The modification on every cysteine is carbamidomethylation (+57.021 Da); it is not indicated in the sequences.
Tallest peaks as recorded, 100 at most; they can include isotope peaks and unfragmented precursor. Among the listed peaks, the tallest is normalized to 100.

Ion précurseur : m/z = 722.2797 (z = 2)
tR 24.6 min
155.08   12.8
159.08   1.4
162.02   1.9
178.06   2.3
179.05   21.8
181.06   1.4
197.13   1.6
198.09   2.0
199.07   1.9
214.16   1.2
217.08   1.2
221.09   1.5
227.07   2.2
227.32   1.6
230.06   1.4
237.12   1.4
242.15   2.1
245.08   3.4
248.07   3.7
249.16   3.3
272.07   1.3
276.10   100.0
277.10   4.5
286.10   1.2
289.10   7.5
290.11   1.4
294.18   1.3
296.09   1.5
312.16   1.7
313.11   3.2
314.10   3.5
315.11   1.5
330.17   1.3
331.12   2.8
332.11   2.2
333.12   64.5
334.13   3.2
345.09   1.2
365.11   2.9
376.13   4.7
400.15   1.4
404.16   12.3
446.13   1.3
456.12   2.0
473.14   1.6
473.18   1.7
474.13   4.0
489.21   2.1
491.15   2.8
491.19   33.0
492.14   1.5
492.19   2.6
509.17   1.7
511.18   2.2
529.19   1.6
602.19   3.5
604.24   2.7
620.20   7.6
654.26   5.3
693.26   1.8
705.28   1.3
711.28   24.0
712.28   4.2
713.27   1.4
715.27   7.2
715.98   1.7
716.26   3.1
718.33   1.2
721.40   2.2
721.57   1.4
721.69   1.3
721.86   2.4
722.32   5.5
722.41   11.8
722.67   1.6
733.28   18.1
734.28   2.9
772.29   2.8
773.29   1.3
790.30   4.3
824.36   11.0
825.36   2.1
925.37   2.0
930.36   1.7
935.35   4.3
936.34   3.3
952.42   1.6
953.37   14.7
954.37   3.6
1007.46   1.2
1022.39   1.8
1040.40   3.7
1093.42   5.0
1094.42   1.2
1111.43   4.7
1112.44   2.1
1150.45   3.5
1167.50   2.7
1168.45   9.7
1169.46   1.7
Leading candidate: EDSCQLGYSAGPC
Posterior probability: 0.99
Could also be: none in contention
Elemental formula: C57H86N16O24S2
Monoisotopic mass: 1442.5442 Da
Precursor mass error: +0.4 ppm
Explained intensity: 84%
Cleavages seen: 11 of 12
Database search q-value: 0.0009
Measured neutral mass: 1442.545 Da
Order taken from the database: E1-D2
Assigned peaks:
155.08  GP internal
159.08  SA internal
179.05  y1
214.16  QL-CO internal
217.08  a2
221.09  GY internal
227.07  b2-H2O
230.06  SC-H2O internal
242.15  QL internal
245.08  b2
248.07  SC internal
276.10  y2
277.10  y2+i
289.10  CQ internal
314.10  b3-H2O
315.11  y3-H2O
332.11  b3
333.12  y3
334.13  y3+i
376.13  SCQ internal
404.16  y4
473.18  y5-H2O
474.13  b4-H2O
489.21  SCQL internal
491.15  DSCQ internal
491.19  y5
492.14  b4
492.19  y5+i
602.19  b5-H2O
620.20  b5
654.26  y6
693.26  y7-H2O
705.28  a6
711.28  y7
712.28  y7+i
713.27  prec-H2O²⁺
715.27  b6-H2O
716.26  b6-NH3
733.28  b6
734.28  b6+i
772.29  b7-H2O
773.29  b7-H2O+i
790.30  b7
824.36  y8
825.36  y8+i
925.37  a8
935.35  b8-H2O
952.42  y9
953.37  b8
954.37  b8+i
1022.39  b9-H2O
1040.40  b9
1093.42  b10-H2O
1094.42  b10-H2O+i
1111.43  b10
1112.44  b10+i
1150.45  b11-H2O
1168.45  b11
1169.46  b11+i

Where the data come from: The sample: material: plasma. Enzyme: trypsin. These are HCD spectra.